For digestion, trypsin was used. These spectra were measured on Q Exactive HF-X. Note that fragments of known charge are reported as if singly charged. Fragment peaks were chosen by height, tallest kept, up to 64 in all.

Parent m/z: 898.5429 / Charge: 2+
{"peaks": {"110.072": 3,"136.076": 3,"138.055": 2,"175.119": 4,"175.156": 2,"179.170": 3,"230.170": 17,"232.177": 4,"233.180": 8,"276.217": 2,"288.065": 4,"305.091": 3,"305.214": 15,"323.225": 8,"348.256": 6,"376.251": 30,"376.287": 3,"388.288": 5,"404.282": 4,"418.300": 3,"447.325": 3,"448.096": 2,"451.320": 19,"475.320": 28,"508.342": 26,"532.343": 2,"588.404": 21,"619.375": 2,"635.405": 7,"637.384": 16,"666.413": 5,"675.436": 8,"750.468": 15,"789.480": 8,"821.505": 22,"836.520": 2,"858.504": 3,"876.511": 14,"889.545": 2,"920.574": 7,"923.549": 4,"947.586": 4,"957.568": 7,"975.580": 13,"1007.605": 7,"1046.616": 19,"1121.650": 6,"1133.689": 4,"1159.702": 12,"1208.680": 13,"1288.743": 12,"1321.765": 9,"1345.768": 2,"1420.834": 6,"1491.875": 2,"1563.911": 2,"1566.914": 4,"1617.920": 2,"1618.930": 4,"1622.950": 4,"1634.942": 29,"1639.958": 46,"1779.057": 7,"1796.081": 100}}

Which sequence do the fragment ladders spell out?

The 2+ precursor ion, m/z 898.5429, has neutral mass 1795.071 Da.

Reading from the C-terminal end, the y series starts at water plus a proton (19.018):
y1 451.320: +432.302 = K(+304.21)
y2 508.342: +57.022 = G
y3 637.384: +129.042 = E
y4 750.468: +113.084 = L/I
y5 821.505: +71.037 = A
y6 920.574: +99.069 = V
y7 1007.605: +87.031 = S
y8 1121.650: +114.045 = N
y9 1208.680: +87.030 = S
y10 1321.765: +113.085 = L/I
y11 1420.834: +99.069 = V
Gap between the last y ion and the whole peptide (MH+): 375.24 = A with the terminal +304.21

Stepping through the b ions from the N-terminus, beginning from a proton (1.007):
b1 376.251: +375.244 = A with the terminal +304.21
b2 475.320: +99.069 = V
b3 588.404: +113.084 = L/I
b4 675.436: +87.032 = S
b5 789.480: +114.044 = N
b6 876.511: +87.031 = S
b7 975.580: +99.069 = V
b8 1046.616: +71.036 = A
b9 1159.702: +113.086 = L/I
b10 1288.743: +129.041 = E
b11 1345.768: +57.025 = G
From the final b ion to the full peptide (MH+, water subtracted): 432.30 = K(+304.21)

(tmtpro)-AVLSNSVALEGK(tmtpro) matches; calculated mass 1795.070 Da. Telling L from I takes more than these masses.

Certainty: 0.99
Assignments:
  451.320 y1
  508.342 y2
  637.384 y3
  750.468 y4
  821.505 y5
  920.574 y6
  1007.605 y7
  1121.650 y8
  1208.680 y9
  1321.765 y10
  1420.834 y11
  376.251 b1
  475.320 b2
  588.404 b3
  675.436 b4
  789.480 b5
  876.511 b6
  975.580 b7
  1046.616 b8
  1159.702 b9
  1288.743 b10
  1345.768 b11
  619.375 y3-H2O
  858.504 b6-H2O
  957.568 b7-H2O
  348.256 a1
  447.325 a2
  947.586 a7
  889.545 precursor-H2O²⁺
  1796.081 precursor
  305.214 intact tag